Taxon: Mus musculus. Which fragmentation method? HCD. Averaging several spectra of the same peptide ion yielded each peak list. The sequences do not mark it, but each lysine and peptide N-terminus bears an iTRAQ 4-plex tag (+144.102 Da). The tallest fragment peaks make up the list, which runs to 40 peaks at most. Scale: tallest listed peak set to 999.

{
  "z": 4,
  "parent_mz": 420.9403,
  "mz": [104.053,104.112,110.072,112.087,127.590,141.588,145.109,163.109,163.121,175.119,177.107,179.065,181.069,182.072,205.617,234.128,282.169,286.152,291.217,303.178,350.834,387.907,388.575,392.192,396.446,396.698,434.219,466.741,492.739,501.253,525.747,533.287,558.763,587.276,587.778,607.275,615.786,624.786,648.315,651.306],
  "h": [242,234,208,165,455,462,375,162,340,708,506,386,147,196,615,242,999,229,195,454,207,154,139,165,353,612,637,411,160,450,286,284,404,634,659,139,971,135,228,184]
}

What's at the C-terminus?
Arginine, R.

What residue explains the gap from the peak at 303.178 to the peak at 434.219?
A residue mass of 131.040, that of methionine (M), matches the observed gap of 131.041.

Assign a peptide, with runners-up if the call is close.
{"HAGGDS[+79.9663]QRDVMQR": "99%"}

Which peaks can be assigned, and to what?
282.169 (b1) | 615.786 (y11-H3PO4(2+)) | 175.119 (y1) | 587.778 (y10-H3PO4(2+) isotope) | 434.219 (y3) | 587.276 (y10-H3PO4(2+)) | 205.617 (b3(2+)) | 396.698 (prec-H3PO4(4+) isotope) | 177.107 (b2(2+)) | 141.588 (b1(2+)) | 303.178 (y2) | 501.253 (y8-H3PO4(2+)) | 466.741 (y7(2+)) | 558.763 (y9-H3PO4(2+)) | 145.109 (intact tag) | 396.446 (prec-H3PO4(4+)) | 525.747 (b9-H3PO4(2+)) | 533.287 (y4) | 104.053 (imm M) | 234.128 (b4(2+)) | 286.152 (y2-NH3) | 648.315 (y5) | 110.072 (imm H) | 112.087 (imm R-NH3)

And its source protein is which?
N-acetylgalactosaminyltransferase 7 (Galnt7, Q80VA0), residues 98 to 110.